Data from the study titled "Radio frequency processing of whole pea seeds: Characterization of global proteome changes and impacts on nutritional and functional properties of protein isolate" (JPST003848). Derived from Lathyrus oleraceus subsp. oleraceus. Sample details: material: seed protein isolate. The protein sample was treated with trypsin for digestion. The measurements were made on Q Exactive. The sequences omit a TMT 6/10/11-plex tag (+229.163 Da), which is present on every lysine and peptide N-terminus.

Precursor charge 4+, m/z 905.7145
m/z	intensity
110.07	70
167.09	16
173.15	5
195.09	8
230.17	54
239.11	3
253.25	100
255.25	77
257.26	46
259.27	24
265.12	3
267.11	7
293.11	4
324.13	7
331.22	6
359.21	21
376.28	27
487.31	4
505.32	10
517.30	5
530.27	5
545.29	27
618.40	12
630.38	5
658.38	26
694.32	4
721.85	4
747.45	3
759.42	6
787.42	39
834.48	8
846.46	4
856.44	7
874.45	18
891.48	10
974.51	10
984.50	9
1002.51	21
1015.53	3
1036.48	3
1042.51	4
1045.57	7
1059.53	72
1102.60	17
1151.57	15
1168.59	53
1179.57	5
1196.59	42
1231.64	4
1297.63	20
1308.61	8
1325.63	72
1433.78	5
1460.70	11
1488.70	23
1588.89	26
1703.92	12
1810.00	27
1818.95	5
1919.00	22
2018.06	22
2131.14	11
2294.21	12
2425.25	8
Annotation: y1 = 376.28; y2 = 505.32; y3 = 618.40; y4 = 747.45; y5 = 834.48; y7 = 1045.57; y8 = 1102.60; y9 = 1231.64; y10 = 1588.89; y11 = 1703.92; y12 = 1818.95; b1 = 359.21; b2 = 545.29; b3 = 658.38; b4 = 787.42; b5 = 874.45; b6 = 1002.51; b7 = 1059.53; b8 = 1196.59; b9 = 1325.63; b10 = 1488.70; y2-H2O = 487.31; b5-H2O = 856.44; b6-H2O = 984.50; b7-NH3 = 1042.51; b8-NH3 = 1179.57; b9-NH3 = 1308.61; a1 = 331.22; a2 = 517.30; a3 = 630.38; a4 = 759.42; a5 = 846.46; a6 = 974.51; a8 = 1168.59; a9 = 1297.63; a10 = 1460.70; internal GH-CO = 167.09; internal GH = 195.09; internal HE-CO = 239.11; internal EY-CO = 265.12; internal HE = 267.11; internal EY = 293.11; internal GHE = 324.13; immonium H = 110.07; tag ion = 230.17
Leading candidate: EWLESQGHEYIVTDDKEGPNSELEK
Confidence: firm, 99%
Alternatives: n/a
Modified residues: only the fixed ones
Formula: C151[13C]12H250N35[15N]3O54
Precursor mass error: -0.3 ppm
Bonds covered: 21 of 24
Residues the ladder does not order: I11-T13, P19-N20